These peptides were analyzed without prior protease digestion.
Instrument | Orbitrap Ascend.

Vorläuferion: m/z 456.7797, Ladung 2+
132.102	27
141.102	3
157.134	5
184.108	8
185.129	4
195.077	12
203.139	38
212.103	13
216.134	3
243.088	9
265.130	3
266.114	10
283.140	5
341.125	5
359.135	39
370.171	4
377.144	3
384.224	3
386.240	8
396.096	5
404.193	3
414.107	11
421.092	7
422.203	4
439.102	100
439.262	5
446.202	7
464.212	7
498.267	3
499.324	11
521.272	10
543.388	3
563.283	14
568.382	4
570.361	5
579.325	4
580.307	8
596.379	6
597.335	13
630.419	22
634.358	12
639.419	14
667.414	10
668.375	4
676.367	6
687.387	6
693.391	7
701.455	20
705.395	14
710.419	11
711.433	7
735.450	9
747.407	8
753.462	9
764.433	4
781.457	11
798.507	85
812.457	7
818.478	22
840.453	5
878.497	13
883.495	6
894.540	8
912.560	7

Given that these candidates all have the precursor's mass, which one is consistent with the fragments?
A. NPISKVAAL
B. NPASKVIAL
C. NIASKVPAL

The answer is B, NPASKVIAL.

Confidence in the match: high, 99%
Peak assignments: {"132.10": "y1", "203.14": "y2", "543.39": "y5", "630.42": "y6", "701.46": "y7", "798.51": "y8", "212.10": "b2", "283.14": "b3", "370.17": "b4", "498.27": "b5", "597.34": "b6", "710.42": "b7", "781.46": "b8", "185.13": "y2-H2O", "195.08": "b2-NH3", "265.13": "b3-H2O", "266.11": "b3-NH3", "579.33": "b6-H2O", "580.31": "b6-NH3", "693.39": "b7-NH3", "764.43": "b8-NH3", "184.11": "a2", "753.46": "a8", "216.13": "internal SK", "384.22": "internal PASK", "386.24": "internal ASKV", "596.38": "internal PASKVI"}